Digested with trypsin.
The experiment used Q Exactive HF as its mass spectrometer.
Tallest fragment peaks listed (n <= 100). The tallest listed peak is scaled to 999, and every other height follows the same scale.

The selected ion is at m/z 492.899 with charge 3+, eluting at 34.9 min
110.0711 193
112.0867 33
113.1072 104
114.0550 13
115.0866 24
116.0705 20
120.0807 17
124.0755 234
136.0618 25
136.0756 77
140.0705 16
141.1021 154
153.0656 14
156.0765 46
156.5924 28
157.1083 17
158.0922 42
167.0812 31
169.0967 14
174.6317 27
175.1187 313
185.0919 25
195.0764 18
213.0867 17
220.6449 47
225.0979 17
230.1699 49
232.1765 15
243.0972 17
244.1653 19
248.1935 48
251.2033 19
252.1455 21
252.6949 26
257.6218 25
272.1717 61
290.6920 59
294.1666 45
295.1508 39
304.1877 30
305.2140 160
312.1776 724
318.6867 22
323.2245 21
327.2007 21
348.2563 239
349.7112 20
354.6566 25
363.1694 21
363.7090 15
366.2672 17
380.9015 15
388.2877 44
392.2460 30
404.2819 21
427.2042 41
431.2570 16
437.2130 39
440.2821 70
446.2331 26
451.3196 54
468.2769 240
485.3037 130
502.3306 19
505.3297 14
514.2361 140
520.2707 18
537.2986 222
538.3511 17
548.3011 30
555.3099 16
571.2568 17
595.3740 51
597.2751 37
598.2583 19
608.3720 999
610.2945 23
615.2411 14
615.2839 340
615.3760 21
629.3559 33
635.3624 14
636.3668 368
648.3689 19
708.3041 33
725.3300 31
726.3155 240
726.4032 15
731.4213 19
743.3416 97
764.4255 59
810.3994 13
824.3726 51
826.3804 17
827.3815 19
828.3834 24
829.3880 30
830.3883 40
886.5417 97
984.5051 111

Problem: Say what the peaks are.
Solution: 175.1187 (y(1)), 312.1776 (y(2)), 156.5924 (y(2)(2+)), 427.2042 (y(3)), 514.2361 (y(4)), 257.6218 (y(4)(2+)), 615.2839 (y(5)), 743.3416 (y(6)), 468.2769 (b(1)), 157.1083 (y(1)-H2O), 158.0922 (y(1)-NH3), 294.1666 (y(2)-H2O), 295.1508 (y(2)-NH3), 597.2751 (y(5)-H2O), 598.2583 (y(5)-NH3), 725.3300 (y(6)-H2O), 726.3155 (y(6)-NH3), 363.1694 (y(6)-H2O(2+)), 537.2986 (b(2)-H3PO4), 636.3668 (b(3)-H3PO4), 764.4255 (b(4)-H3PO4), 440.2821 (a(1)), 110.0711 (immonium H), 112.0867 (immonium R-NH3), 136.0756 (immonium Y), 305.2140 (tag ion)

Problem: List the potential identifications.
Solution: {"[+304.2071]-YS[+79.9663]VQTSDHR": "99%"}

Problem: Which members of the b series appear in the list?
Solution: b1.

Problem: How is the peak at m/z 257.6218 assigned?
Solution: Ion y(4)(2+) is the peak at m/z 257.6218: the last 4 residues (SDHR), charge 2+.

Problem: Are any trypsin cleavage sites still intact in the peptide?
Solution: No missed sites.

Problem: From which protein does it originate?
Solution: Fascin (Fscn1, P85845), residues 186 to 194.